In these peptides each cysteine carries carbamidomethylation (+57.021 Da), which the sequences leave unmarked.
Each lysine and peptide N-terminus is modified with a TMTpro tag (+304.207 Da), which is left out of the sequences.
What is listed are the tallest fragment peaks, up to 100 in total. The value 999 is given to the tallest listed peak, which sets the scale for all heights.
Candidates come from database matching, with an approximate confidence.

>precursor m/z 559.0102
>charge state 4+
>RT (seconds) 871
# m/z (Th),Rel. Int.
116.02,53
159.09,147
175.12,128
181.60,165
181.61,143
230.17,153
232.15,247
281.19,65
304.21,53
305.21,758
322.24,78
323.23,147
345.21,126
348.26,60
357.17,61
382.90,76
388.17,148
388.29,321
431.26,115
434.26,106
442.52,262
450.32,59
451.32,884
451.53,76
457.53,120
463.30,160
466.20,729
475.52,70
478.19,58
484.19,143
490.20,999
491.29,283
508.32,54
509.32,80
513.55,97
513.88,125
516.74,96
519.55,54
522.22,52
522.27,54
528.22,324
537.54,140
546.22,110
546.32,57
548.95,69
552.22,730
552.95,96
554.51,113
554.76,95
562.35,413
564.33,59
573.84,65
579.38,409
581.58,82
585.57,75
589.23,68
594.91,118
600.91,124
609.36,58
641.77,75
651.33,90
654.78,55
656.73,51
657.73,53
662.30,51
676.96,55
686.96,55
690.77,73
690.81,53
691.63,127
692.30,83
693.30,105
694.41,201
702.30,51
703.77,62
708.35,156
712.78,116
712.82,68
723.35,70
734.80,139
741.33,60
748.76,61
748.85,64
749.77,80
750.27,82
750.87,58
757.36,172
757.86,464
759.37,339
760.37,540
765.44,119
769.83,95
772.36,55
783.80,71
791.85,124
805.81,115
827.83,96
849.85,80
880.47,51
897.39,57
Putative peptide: none found
Neutral mass: 2232.012 Da

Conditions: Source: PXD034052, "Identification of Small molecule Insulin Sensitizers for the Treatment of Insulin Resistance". The sample was sourced from Mus musculus. Conditions of this sample: multiplex: pooled TMTpro-16plex channels of mixed experimental conditions. The digestion used trypsin. MS instrument: Orbitrap Eclipse | fragmentation: HCD.